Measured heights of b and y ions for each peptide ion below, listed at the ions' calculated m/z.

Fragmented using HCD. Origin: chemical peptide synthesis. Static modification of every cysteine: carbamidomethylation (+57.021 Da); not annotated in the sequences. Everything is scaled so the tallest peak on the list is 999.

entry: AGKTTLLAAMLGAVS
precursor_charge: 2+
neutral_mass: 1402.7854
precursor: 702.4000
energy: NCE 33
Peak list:
106.050(74) [y1];
205.118(721) [y2];
257.161(122) [b3];
333.177(89) [y4];
358.208(81) [b4];
378.734(215) [b8^2];
414.253(650) [b9^2];
446.261(130) [y5];
459.256(97) [b5];
479.773(314) [b10^2];
536.315(210) [b11^2];
564.826(338) [b12^2];
572.340(337) [b6];
577.301(63) [y6];
600.344(77) [b13^2];
685.424(413) [b7];
756.461(365) [b8];
827.499(999) [b9];
958.539(824) [b10];
1071.623(192) [b11];
1128.645(292) [b12];
1199.682(778) [b13]

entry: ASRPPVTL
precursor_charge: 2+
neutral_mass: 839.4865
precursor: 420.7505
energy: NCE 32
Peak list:
132.102(513) [y1];
159.076(30) [b2];
206.619(41) [b4^2];
233.150(669) [y2];
255.145(172) [b5^2];
304.679(25) [b6^2];
315.178(579) [b3];
355.203(61) [b7^2];
412.230(188) [b4];
429.271(9) [y4];
526.324(72) [y5];
608.352(999) [b6];
682.425(120) [y6];
709.399(280) [b7];
769.457(49) [y7]

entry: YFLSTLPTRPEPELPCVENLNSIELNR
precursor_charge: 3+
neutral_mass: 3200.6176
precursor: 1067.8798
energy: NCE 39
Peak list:
175.119(435) [y1];
266.148(246) [y4^2];
289.162(155) [y2];
311.139(999) [b2];
402.246(423) [y3];
424.223(222) [b3];
511.255(32) [b4];
531.289(272) [y4];
612.303(19) [b5];
644.373(128) [y5];
653.346(16) [b11^2];
725.387(13) [b6];
731.405(215) [y6];
779.388(113) [y13^2];
845.448(386) [y7];
958.532(170) [y8];
1072.575(296) [y9];
1079.588(30) [b9];
1140.076(14) [y19^2];
1201.617(261) [y10];
1239.126(179) [y21^2];
1295.668(45) [y22^2];
1300.686(131) [y11];
1305.684(67) [b11];
1346.192(39) [y23^2];
1389.708(84) [y24^2];
1460.716(80) [y12];
1531.779(219) [b13];
1557.769(283) [y13];
1644.863(59) [b14];
1670.853(42) [y14];
1896.948(42) [y16]

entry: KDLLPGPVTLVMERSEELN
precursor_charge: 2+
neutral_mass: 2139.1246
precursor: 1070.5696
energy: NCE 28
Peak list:
133.061(54) [y1];
244.129(444) [b2];
357.213(351) [b3];
470.297(999) [b4];
624.372(96) [b6];
747.363(95) [y6];
835.925(882) [y15^2];
876.406(63) [y7];
883.479(97) [b16^2];
892.467(188) [y16^2];
948.001(193) [b17^2];
1004.543(380) [b18^2];
1007.446(96) [y8];
1106.515(102) [y9];
1133.693(49) [b11];
1219.599(62) [y10];
1320.646(75) [y11];
1670.842(107) [y15]

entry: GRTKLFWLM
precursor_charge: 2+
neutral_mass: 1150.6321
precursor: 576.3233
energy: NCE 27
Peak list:
150.058(68) [y1];
214.130(27) [b2];
263.142(219) [y2];
315.178(12) [b3];
443.272(54) [b4];
445.256(357) [b7^2];
449.222(44) [y3];
501.798(999) [b8^2];
556.357(154) [b5];
703.425(239) [b6];
889.504(308) [b7];
1002.588(55) [b8]